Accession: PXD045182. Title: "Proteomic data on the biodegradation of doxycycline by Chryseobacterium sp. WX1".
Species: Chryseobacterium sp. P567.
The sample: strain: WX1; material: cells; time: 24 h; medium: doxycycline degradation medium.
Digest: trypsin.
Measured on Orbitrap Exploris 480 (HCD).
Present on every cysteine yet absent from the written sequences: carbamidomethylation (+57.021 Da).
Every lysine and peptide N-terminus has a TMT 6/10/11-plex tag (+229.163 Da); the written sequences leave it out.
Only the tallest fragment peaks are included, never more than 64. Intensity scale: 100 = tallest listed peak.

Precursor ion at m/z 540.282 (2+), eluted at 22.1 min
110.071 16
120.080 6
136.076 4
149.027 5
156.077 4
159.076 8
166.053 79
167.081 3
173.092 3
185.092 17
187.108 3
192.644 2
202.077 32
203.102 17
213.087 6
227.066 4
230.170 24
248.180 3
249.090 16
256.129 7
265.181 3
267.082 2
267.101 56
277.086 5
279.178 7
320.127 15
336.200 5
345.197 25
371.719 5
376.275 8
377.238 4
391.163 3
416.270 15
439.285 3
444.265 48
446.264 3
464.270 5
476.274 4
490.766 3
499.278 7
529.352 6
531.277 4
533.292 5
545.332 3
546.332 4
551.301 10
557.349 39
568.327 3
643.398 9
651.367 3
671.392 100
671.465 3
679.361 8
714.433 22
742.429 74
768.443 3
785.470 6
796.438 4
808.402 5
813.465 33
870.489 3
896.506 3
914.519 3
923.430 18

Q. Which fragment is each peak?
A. 166.053 = y1, 267.101 = y2, 345.197 = b1, 444.265 = b2, 557.349 = b3, 671.392 = b4, 742.429 = b5, 813.465 = b6, 914.519 = b7, 203.102 = y2-CH4SO, 249.090 = y2-H2O, 320.127 = y3-H2O, 391.163 = y4-H2O, 796.438 = b6-NH3, 896.506 = b7-H2O, 416.270 = a2, 529.352 = a3, 643.398 = a4, 714.433 = a5, 785.470 = a6, 531.277 = prec-H2O(2+), 173.092 = int(AT), 230.170 = intact tag

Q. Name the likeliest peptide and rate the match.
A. DVINAATM[Oxidation]
Confidence: 0.99

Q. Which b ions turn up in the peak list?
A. b1, b2, b3, b4, b5, b6 and b7.

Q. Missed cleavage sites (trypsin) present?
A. None were missed.

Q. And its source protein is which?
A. L-glutamate gamma-semialdehyde dehydrogenase (AOB46_02940, A0A0N0ZXJ0, Chryseobacterium indologenes), residues 120 to 127; it is shared, with other genes numbering 3.